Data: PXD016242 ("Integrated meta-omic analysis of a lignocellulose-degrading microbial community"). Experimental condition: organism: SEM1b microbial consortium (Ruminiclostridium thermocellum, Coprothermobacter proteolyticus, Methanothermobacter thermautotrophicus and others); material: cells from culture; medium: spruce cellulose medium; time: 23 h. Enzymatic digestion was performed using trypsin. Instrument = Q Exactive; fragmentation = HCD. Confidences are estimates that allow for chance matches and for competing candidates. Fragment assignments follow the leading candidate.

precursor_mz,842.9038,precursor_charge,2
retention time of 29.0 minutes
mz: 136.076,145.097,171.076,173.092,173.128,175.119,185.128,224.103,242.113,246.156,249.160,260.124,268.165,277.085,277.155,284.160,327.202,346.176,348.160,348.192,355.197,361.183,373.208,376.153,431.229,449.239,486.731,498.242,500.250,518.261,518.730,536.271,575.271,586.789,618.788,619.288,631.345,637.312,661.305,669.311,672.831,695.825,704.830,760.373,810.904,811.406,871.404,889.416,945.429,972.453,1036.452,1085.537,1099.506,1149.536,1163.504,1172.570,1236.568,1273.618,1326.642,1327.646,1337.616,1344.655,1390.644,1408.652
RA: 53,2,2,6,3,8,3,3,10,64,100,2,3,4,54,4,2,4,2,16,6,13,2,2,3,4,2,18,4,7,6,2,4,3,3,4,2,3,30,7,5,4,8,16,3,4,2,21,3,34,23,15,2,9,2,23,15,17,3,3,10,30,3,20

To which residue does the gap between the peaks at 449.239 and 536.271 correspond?
The residue matching the gap of 87.032 is serine (S), residue mass 87.032.

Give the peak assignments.
  175.119 y1
  246.156 y2
  361.183 y3
  498.242 y4
  661.305 y5
  760.373 y6
  889.416 y7
  1036.452 y8
  518.730 y8^2
  1149.536 y9
  575.271 y9^2
  1236.568 y10
  618.788 y10^2
  1337.616 y11
  669.311 y11^2
  1408.652 y12
  704.830 y12^2
  277.155 b2
  348.192 b3
  449.239 b4
  536.271 b5
  871.404 y7-H2O
  972.453 y8-CH4SO
  486.731 y8-CH4SO^2
  1085.537 y9-CH4SO
  1172.570 y10-CH4SO
  586.789 y10-CH4SO^2
  1273.618 y11-CH4SO
  637.312 y11-CH4SO^2
  1344.655 y12-CH4SO
  1390.644 y12-H2O
  672.831 y12-CH4SO^2
  695.825 y12-H2O^2
  431.229 b4-H2O
  518.261 b5-H2O
  631.345 b6-H2O
  249.160 a2
  810.904 p-CH4SO^2
  145.097 internal AT-CO
  173.092 internal AT
  185.128 internal IA
  242.113 internal ATS-H2O
  260.124 internal ATS
  277.085 internal M[Oxidation]E
  348.160 internal SIM[Oxidation]
  373.208 internal IATS
  376.153 internal M[Oxidation]EV
  136.076 immonium Y
  619.288 y10^2 isotope
  811.406 p-CH4SO^2 isotope

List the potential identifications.
YIATSIM[Oxidation]EVYHDAR
ID confidence: very high

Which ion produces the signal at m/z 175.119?
m/z 175.119 is due to y1, that is, the last residue (R), charge 1+.

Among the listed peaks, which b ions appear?
b2, b3, b4 and b5.

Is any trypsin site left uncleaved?
Missed cleavages: none.

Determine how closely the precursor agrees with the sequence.
The computed m/z is 842.9036; the error is therefore +0.2 ppm.